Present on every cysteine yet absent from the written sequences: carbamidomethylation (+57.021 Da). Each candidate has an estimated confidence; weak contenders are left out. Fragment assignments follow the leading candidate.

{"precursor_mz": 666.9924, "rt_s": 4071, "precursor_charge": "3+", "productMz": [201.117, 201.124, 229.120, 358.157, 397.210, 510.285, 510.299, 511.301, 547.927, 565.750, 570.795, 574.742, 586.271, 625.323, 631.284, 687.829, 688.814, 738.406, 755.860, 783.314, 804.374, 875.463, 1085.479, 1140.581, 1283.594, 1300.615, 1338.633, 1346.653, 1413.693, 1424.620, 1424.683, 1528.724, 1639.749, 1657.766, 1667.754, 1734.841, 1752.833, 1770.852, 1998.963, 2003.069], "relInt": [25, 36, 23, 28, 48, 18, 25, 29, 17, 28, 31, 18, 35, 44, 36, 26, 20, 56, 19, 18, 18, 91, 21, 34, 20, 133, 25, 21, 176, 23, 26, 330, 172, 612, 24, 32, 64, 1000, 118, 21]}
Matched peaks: {"y14": 1770.852, "y13": 1657.766, "y12": 1528.724, "y11": 1413.693, "y13-H2O": 1639.749, "y10": 1300.615, "prec": 1998.963, "y7": 875.463, "y14-H2O": 1752.833, "y6": 738.406, "y3": 397.210, "y5": 625.323, "a2": 201.124, "b10++": 631.284, "b5": 586.271, "y9": 1140.581, "y9++": 570.795, "b11++": 687.829, "y4": 510.299, "b2": 229.120, "y10-NH3": 1283.594, "y12-H2O++": 755.860}
Ranked matches: {"DIIEDICHQHLDLYSK": "99%"}
Chemical formula: C87H135N23O29S
Calculated monoisotopic mass: 1997.9517 Da
Precursor error: +1.8 ppm
Matched intensity: 88%
Cleavages seen: 11 of 15
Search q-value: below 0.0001
Neutral mass: 1997.955 Da
Order taken from the database: D1-I2, H8-Q9, Y14-K16

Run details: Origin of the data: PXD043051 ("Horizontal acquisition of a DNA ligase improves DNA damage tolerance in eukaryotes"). Sample species: Adineta vaga. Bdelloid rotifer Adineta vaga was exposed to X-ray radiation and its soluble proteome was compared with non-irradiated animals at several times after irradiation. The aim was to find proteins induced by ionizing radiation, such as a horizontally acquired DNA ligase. Protease used: trypsin. The data come from timsTOF Pro.